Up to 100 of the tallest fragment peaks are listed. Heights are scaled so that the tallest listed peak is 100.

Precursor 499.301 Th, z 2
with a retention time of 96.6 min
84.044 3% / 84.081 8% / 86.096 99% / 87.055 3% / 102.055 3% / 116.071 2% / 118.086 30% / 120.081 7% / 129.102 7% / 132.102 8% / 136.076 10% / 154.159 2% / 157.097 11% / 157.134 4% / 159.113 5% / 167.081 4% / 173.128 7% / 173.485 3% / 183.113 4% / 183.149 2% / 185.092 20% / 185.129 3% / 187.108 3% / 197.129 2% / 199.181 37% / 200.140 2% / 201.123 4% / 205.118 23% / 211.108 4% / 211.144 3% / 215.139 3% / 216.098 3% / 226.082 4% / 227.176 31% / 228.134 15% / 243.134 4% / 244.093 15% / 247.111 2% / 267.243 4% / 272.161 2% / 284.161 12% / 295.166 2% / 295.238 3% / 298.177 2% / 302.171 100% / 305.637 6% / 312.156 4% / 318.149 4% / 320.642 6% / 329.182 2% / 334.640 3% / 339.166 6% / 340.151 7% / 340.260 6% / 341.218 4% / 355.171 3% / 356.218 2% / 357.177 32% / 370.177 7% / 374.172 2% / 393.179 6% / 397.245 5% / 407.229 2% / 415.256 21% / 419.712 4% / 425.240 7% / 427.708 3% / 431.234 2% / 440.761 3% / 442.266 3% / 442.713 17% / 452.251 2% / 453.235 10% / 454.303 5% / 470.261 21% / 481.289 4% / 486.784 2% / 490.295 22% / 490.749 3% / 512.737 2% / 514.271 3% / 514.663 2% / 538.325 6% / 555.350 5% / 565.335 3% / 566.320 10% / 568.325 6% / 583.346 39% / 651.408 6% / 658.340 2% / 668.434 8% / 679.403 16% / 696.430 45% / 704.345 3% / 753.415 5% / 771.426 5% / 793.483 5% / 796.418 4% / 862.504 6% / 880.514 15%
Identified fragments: y3 = 302.171 | imm L/I = 86.096 | b6 = 696.430 | b5 = 583.346 | a2 = 199.181 | int. LNE = 357.177 | b2 = 227.176 | y1 = 118.086 | y2 = 205.118 | prec-18^2 = 490.295 | int. LLNE = 470.261 | y4 = 415.256 | int. PS = 185.092 | b6-17 = 679.403 | int. LN = 228.134 | int. NE = 244.093 | b8 = 880.514 | y3-18 = 284.161 | int. PS-28 = 157.097 | b5-17 = 566.320 | a6 = 668.434 | int. LNE-18 = 339.166 | b8-18 = 862.504 | b3 = 340.260 | y7 = 771.426 | b4 = 454.303 | y7-18 = 753.415 | b7 = 793.483 | y4-18 = 397.245 | a5 = 555.350 | int. NE-18 = 226.082 | int. PS-18 = 167.081 | int. LLN = 341.218 | int. EL = 243.134 | imm E = 102.055 | int. EL-28 = 215.139 | imm E-18 = 84.044 | b5-18 = 565.335 | y2-18 = 187.108 | int. LP = 211.144 | imm N = 87.055 | int. NE-28 = 216.098 | int. LP-28 = 183.149 | int. LN-28 = 200.140 | int. LPS = 298.177 | y6 = 658.340
Putative peptide: LLLNELPSV
Match confidence: 0.99
Other possibilities: -
Calculated monoisotopic mass: 996.5855 Da | Bonds covered: 7 of 8 | Source protein: H/ACA ribonucleoprotein complex non-core subunit NAF1 (NAF1, Q96HR8) | Location: 177-185 | Organism: Homo sapiens | Measured neutral mass: 996.587 Da

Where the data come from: Sample species: Homo sapiens. Sample details: run type: fraction series; strain: SK-N-MC expressing HLA-A*02:01; material: cells; health: Ewing sarcoma; treatment: interferon gamma; dose: 100 IU/mL; time: 24 h; extract: HLA class I peptides (bb7.2 immunoprecipitation); fraction: 10. The peptides under study were measured in the absence of a protease digestion step. Precursors were fragmented using HCD; instrument: Orbitrap Fusion.